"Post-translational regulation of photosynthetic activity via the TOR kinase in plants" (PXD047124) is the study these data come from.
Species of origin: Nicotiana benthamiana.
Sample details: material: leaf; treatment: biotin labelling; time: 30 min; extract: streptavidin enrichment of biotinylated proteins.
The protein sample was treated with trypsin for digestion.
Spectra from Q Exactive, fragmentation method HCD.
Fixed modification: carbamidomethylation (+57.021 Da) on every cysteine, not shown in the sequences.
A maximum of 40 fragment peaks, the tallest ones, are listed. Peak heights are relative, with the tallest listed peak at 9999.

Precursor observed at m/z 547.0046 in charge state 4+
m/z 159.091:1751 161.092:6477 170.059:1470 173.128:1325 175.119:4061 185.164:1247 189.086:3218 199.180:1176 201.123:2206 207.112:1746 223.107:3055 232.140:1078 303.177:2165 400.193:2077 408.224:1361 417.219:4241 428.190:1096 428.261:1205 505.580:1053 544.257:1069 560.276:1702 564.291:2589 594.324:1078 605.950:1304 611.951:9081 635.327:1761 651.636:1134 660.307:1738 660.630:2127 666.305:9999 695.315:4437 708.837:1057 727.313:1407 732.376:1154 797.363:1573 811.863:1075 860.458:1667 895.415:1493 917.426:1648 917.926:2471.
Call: TSYGFDVLLSSTSGPAFNAGR with a potassium ion in place of a proton (+37.956 Da) (unlocalised), 0.40
Observed mass: 2183.989 Da
Annotation: 161.092 -> a2, 175.119 -> y1, 189.086 -> b2, 232.140 -> y2, 303.177 -> y3, 400.193 -> y4-NH3, 417.219 -> y4, 564.291 -> y5, 635.327 -> y6, 732.376 -> y7, 917.426 -> y18^2+, 917.926 -> y18^2+ 13C